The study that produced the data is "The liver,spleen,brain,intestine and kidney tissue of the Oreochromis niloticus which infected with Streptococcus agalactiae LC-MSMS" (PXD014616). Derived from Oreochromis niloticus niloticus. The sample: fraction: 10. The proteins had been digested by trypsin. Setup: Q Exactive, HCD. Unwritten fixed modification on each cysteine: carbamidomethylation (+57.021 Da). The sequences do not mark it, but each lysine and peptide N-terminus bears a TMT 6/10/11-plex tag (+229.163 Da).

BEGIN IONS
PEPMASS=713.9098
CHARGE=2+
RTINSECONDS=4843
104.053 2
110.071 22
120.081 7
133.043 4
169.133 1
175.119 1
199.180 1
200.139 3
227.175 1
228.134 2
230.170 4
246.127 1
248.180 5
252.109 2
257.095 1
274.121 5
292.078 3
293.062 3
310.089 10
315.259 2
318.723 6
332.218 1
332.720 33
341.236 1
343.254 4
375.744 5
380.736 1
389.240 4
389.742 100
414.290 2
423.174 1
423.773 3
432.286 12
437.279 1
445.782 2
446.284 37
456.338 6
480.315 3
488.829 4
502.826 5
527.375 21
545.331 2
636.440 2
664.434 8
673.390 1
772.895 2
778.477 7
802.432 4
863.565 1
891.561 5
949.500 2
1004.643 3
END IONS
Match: ILAHNLILCM
Match confidence: fair
Close rivals: ILAHNIILCM - speculative
Precursor neutral mass: 1425.805 Da
Labelled peaks, assuming the first: 389.742 is b5^2+ | 446.284 is b6^2+ | 110.071 is imm H | 527.375 is b3 | 310.089 is y2 | 664.434 is b4 | 778.477 is b5 | 456.338 is b2 | 891.561 is b6 | 274.121 is int(LC) | 502.826 is b7^2+ | 133.043 is imm C(cam) | 343.254 is b1 | 230.170 is tag ion | 292.078 is y2-H2O | 200.139 is int(NL-CO) | 1004.643 is b7 | 104.053 is imm M | 252.109 is int(HN) | 636.440 is a4 | 315.259 is a1 | 228.134 is int(NL) | 246.127 is int(LC-CO) | 380.736 is b5-H2O^2+ | 863.565 is a6 | 437.279 is b6-H2O^2+ | 199.180 is int(LI-CO) | 423.174 is y3 | 227.175 is int(LI)